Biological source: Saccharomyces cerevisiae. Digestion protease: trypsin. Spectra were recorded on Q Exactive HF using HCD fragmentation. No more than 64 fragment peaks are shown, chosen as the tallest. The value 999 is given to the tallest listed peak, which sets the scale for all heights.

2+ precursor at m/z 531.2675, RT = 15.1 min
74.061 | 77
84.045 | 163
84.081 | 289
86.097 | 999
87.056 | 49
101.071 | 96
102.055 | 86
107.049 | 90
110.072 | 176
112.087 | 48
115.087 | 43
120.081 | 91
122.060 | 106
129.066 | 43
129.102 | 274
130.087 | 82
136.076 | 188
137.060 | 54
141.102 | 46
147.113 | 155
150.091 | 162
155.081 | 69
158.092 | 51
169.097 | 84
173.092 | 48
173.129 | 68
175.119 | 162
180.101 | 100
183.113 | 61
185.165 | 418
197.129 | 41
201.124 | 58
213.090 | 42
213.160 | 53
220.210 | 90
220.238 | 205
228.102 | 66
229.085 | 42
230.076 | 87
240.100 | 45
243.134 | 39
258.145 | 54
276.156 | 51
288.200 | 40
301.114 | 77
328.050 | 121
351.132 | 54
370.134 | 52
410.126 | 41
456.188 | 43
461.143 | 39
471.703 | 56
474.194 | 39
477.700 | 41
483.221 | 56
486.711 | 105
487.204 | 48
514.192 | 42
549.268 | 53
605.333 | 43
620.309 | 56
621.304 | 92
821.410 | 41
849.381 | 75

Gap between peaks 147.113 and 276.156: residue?
The distance between the peaks is 129.043, which fits the residue mass of glutamate (E), 129.043.

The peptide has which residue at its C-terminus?
Lysine, written K.

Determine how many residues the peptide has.
9 residues long.

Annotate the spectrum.
147.113 y1 +K; 276.156 y2 +E; 549.268 y4 +C(cam)I; 620.309 y5 +A; 849.381 y7 +ND; 213.160 b2 +LV; 129.102 y1-H2O; 130.087 y1-NH3; 258.145 y2-H2O; 185.165 a2; 301.114 int NDA; 461.143 int NDAC(cam); 84.045 E-H2O immonium; 84.081 K-NH3 immonium; 86.097 L/I immonium; 87.056 N immonium; 102.055 E immonium

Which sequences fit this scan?
1. LVNDAC(cam)IEK: 99%

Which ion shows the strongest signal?
m/z 86.097 represents L/I immonium, namely the immonium ion of leucine or isoleucine.

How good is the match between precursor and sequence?
Taking 531.2684 as the calculated m/z, the error equals -1.7 ppm.

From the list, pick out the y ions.
y1, y2, y4, y5 and y7.

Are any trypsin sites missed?
None were missed.